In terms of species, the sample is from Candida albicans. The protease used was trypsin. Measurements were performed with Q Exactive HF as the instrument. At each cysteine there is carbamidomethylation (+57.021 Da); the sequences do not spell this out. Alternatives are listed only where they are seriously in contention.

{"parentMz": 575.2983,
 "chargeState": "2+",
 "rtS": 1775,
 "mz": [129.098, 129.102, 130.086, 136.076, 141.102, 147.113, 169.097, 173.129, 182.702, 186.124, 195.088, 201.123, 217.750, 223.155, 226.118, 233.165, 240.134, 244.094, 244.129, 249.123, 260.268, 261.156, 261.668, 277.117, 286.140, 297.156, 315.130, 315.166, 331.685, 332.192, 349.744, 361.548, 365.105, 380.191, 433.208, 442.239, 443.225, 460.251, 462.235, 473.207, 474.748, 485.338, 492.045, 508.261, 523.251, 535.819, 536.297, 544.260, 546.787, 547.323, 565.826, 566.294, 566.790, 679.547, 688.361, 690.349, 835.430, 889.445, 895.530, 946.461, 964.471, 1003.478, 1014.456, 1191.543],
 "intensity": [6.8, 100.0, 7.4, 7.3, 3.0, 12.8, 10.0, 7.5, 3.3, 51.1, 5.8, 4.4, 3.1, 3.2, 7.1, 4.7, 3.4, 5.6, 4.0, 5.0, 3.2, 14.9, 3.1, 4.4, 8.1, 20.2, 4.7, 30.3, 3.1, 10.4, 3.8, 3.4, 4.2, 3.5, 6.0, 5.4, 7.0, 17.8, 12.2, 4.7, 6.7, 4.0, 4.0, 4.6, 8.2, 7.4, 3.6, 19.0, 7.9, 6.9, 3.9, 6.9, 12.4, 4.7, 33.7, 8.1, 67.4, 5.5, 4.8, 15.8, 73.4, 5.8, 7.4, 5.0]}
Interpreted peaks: 129.102 is y1-H2O, 130.086 is y1-NH3, 147.113 is y1, 169.097 is b2-NH3, 186.124 is b2, 244.094 is internal DQ, 244.129 is y2-NH3, 249.123 is internal EF-CO, 261.156 is y2, 277.117 is internal EF, 297.156 is b3-H2O, 315.130 is internal DQA, 315.166 is b3, 332.192 is y3, 442.239 is y4-H2O, 443.225 is y4-NH3, 460.251 is y4, 462.235 is b4, 546.787 is y9++, 566.294 is precursor-H2O++, 566.790 is precursor-NH3++, 688.361 is y6, 690.349 is b6, 835.430 is y7, 889.445 is b8, 946.461 is y8-H2O, 964.471 is y8, 1003.478 is b9
Interpretation: GKEFIDQANK
Confidence: very high, 99%
PTMs: none | Error: -0.5 ppm | Matched intensity: 74% | Source protein: Mitochondrial outer membrane protein OM14 C-terminal domain-containing protein (CAALFM_C101490WA, Q5A8Z9) | Position in protein: 48-57 | Precursor neutral mass: 1148.582 Da